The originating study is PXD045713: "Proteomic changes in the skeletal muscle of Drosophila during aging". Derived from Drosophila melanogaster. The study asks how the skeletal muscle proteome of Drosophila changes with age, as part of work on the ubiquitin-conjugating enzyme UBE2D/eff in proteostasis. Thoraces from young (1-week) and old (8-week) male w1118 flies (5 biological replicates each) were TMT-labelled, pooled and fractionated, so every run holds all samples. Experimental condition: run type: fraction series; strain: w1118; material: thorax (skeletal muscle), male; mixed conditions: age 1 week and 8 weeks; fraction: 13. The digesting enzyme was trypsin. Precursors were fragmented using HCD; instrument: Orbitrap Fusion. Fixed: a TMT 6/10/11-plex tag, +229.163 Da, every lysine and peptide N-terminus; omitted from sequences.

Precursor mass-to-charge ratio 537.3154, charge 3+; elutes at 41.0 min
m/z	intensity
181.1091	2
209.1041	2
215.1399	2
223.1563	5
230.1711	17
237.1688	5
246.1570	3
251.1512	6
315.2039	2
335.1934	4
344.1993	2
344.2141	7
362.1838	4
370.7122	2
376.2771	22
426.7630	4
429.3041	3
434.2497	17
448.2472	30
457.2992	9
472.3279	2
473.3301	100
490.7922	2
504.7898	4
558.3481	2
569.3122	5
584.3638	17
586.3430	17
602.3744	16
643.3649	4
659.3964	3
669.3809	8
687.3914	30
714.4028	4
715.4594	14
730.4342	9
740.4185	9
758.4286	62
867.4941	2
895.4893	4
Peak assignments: y1 = 376.28 | y2 = 473.33 | y2^2 = 237.17 | y3 = 602.37 | y4 = 715.46 | y5^2 = 426.76 | b1 = 344.21 | b2 = 457.30 | b3 = 586.34 | b4 = 687.39 | b5 = 758.43 | b6 = 895.49 | b6^2 = 448.25 | b7^2 = 504.79 | b8^2 = 569.31 | y3-18 = 584.36 | b4-18 = 669.38 | b5-18 = 740.42 | a2 = 429.30 | a3 = 558.35 | a4 = 659.40 | a5 = 730.43 | a6 = 867.49 | internal-AH-28 = 181.11 | internal-AH = 209.10 | internal-HL-28 = 223.16 | internal-HL = 251.15 | intact tag = 230.17
Suggested sequence: NLETAHLEPK 99%
PTMs: only the fixed ones
Calculated mass: 1608.9241 Da
Precursor error: +0.2 ppm
Cleavages seen: 9 of 9